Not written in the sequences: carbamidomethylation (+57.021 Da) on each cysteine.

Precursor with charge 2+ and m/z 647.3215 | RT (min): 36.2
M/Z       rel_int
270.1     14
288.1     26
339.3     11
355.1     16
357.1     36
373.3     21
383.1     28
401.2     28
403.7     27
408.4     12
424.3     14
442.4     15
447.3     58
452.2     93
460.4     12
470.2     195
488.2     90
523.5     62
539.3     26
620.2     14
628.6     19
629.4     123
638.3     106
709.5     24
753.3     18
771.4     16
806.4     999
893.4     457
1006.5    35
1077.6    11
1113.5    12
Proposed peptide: ESALSPGEDVQR[+6.0201] [0.99]
Modified residues: a heavy SILAC label on R12
Elemental formula: C46[13C]6H86N16O22
Calculated monoisotopic mass: 1292.6304 Da
Share of listed intensity explained: 86%
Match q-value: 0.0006
Protein's organism: Mus musculus
Order not shown by the fragments: E1-S2, G7-E8, V10-Q11
Explained peaks:
b3-H2O: 270.1
b3: 288.1
a4: 373.3
b4-H2O: 383.1
b4: 401.2
y7^2+: 403.7
y3: 408.4
y8^2+: 447.3
b5-H2O: 470.2
b5: 488.2
y4: 523.5
y10^2+: 539.3
parent-H2O^2+: 638.3
y6: 709.5
b8-H2O: 753.3
b8: 771.4
y7: 806.4
y8: 893.4
y9: 1006.5
b11: 1113.5

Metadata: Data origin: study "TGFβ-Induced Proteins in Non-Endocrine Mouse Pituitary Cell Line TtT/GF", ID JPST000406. The analysed material came from Mus musculus. The sample was digested using trypsin. The data come from LTQ Orbitrap. The fragment scans are low resolution (about ±0.5 m/z).